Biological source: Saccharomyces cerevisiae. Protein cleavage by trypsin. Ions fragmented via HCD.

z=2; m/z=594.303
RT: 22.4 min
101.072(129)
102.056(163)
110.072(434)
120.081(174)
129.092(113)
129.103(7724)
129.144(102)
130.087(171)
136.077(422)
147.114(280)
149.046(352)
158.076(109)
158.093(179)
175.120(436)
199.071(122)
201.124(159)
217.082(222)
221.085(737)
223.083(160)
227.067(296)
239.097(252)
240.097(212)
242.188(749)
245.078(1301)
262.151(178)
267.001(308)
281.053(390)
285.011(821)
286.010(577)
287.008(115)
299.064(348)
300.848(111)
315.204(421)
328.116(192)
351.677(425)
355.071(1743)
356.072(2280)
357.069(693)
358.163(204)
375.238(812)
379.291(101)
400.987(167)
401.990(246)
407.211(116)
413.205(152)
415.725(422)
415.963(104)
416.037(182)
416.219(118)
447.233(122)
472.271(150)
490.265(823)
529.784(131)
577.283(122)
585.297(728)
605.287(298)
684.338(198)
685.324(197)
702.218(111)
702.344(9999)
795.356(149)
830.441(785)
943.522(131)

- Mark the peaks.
  702.34 → y6
245.08 → b2
490.27 → y4
375.24 → y3
830.44 → y7
242.19 → int(LK)
585.30 → parent-H2O 2+
175.12 → y1
351.68 → y6 2+
415.73 → y7 2+
605.29 → y5
227.07 → b2-H2O
217.08 → a2
358.16 → b3
684.34 → y6-H2O
685.32 → y6-NH3
328.12 → int(PDD)
158.09 → y1-NH3
262.15 → y2
102.06 → a1
201.12 → int(IS)
472.27 → y8 2+
795.36 → b7-H2O
943.52 → y8
529.78 → y9 2+
407.21 → y7-NH3 2+

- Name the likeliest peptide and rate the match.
  1) EDLKPDDISR, 99%

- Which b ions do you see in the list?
  b2 and b3.

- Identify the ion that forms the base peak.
  The ion y6 gives the peak at m/z 702.344; it corresponds to the last 6 residues (PDDISR), charge 1+.

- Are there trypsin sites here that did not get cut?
  No, none.

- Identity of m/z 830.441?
  That's y7 at m/z 830.441, in other words the last 7 residues (KPDDISR), charge 1+.